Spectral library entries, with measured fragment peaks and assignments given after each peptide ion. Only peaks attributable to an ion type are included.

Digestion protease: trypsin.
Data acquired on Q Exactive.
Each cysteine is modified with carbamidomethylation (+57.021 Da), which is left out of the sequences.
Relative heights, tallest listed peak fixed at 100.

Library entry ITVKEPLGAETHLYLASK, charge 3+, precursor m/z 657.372
(129.103 100) [y1-H2O] (110.072 30) [imm(H)] (201.124 27) [y4-NH3²⁺] (1399.766 24) [y13]
(234.146 22) [y2] (197.129 20) [b2-H2O] (183.149 20) [internal-PL-CO] (147.113 18) [y1]
(215.140 16) [b2] (187.145 14) [a2] (305.183 14) [y3] (1189.617 14) [y11]
(581.331 14) [y5] (130.087 14) [y1-NH3] (228.171 11) [internal-VK] (240.135 11) [internal-KE-H2O]
(694.417 10) [y6] (136.076 8) [imm(Y)] (571.346 8) [b5] (102.055 7) [imm(E)]
(418.267 7) [y4] (258.145 7) [internal-KE] (296.198 6) [b3-H2O] (468.246 6) [internal-PLGAE]
(831.474 6) [y7] (211.145 5) [internal-PL] (357.214 5) [internal-VKE] (277.155 5) [internal-LY]
(216.135 5) [y2-H2O] (268.167 5) [internal-PLG] (458.261 5) [internal-TVKE] (339.203 5) [internal-PLGA]
(171.113 4) [internal-LG] (251.151 4) [internal-HL] (239.115 4) [internal-TH] (352.199 3) [internal-THL]
(185.129 3) [internal-LA]
Confidence: almost certain, 99%